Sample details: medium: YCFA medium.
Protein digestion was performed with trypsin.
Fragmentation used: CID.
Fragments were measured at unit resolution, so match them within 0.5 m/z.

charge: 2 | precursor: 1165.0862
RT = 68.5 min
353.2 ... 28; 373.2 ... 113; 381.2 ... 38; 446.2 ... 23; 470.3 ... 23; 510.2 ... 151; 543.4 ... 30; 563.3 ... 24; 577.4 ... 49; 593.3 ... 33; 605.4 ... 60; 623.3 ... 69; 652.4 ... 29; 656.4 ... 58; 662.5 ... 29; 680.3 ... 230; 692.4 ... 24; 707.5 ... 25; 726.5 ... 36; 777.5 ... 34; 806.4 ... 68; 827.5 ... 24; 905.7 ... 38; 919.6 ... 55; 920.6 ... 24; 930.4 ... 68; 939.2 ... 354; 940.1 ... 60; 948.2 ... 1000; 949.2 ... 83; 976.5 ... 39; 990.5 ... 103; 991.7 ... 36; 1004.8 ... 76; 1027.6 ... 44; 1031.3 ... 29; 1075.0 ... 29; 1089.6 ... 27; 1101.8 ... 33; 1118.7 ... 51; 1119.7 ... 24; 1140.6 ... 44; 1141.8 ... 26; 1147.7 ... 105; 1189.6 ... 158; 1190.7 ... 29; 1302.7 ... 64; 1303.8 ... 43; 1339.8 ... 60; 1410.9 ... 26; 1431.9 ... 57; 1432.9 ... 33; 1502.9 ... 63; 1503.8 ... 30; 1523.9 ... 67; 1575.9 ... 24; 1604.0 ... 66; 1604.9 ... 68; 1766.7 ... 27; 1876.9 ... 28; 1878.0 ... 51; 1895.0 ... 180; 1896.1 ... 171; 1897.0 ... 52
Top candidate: YSAIPGHTAEIAQALNEELSSK (prob. 99%)
Modifications: none
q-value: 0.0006
From protein: Membrane protease subunit, stomatin/prohibitin family, contains C-terminal Zn-ribbon domain (SAMN02745229_00391, A0A1M5ST47)
Protein's organism: Butyrivibrio fibrisolvens
Neutral mass: 2328.158 Da
Order not fixed by the main ion series: Y1-A3, P5-H7, E18-K22
Marked peaks:
y5 563.3
y6 692.4
y7 806.4
y8 919.6
y9 990.5
y10 1118.7
y11 1189.6
y12 1302.7
y13 1431.9
y14 1502.9
y15 1604.0
y18 1895.0
y18^2+ 948.2
y19^2+ 1004.8
b7 726.5
b8 827.5
b10 1027.6
b11 1140.6
b13 1339.8
b14 1410.9
b15 1523.9
y10-NH3 1101.8
y18-H2O 1876.9
y18-H2O^2+ 939.2
y8 iso1 920.6
y10 iso1 1119.7
b11 iso1 1141.8
y11 iso1 1190.7
y12 iso1 1303.8
y13 iso1 1432.9
y14 iso1 1503.8
y15 iso1 1604.9